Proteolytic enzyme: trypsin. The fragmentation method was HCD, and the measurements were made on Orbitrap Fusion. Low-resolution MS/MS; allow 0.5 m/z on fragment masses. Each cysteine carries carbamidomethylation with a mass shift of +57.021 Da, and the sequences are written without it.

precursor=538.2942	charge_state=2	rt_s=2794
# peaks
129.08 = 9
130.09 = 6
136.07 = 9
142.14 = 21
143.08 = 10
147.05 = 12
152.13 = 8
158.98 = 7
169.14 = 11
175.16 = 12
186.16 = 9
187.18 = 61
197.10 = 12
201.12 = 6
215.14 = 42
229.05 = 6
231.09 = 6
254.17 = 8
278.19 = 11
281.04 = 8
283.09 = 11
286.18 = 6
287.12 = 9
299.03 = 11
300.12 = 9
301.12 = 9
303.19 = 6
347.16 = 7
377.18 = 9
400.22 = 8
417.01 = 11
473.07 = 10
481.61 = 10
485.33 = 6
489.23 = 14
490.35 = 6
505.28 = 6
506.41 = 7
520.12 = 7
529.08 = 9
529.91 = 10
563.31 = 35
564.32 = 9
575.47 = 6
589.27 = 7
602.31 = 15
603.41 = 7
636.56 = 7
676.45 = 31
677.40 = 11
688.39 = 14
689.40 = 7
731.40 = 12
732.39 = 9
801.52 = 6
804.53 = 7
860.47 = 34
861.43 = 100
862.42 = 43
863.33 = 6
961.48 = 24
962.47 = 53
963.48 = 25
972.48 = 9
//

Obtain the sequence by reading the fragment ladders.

Precursor neutral mass is 1074.574 Da (m/z 538.2942, charge state 2+).

y series, reading in from the C-terminus, initial value water plus a proton (19.018):
y1 147.05: +128.03 = K/Q
y2 278.19: +131.14 = M
y3 377.18: +98.99 = V
y4 506.41: +129.23 = E
y5 563.31: +56.90 = G
y6 676.45: +113.14 = L/I
y7 804.53: +128.08 = K/Q
y8 861.43: +56.90 = G
y9 962.47: +101.04 = T
MH+ - last y ion: 113.11 = L/I

From the N-terminus, the b series, with one proton (1.007) as its origin:
b2 215.14: +214.13 = a mass that would fit D + V, or L/I + T
b4 400.22: +185.08 = a mass that would fit A + N, or G + K/Q

This spectrum was matched to LTGQLGEVMK, which has a computed mass of 1074.574 Da. The mass differences alone cannot distinguish L from I or K from Q.

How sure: 0.99
Fragment matches:
- y(1)-H2O, 129.08
- y(1), 147.05
- a(2), 187.18
- b(2)-H2O, 197.10
- b(2), 215.14
- b(3)-H2O, 254.17
- y(2), 278.19
- y(3), 377.18
- b(4), 400.22
- a(5), 485.33
- y(4)-NH3, 489.23
- y(4)-NH3 13C, 490.35
- y(4), 506.41
- y(5), 563.31
- y(5) 13C, 564.32
- y(6), 676.45
- y(6) 13C, 677.40
- y(7), 804.53
- y(8), 861.43
- y(8) 13C, 862.42
- y(9), 962.47
- y(9) 13C, 963.48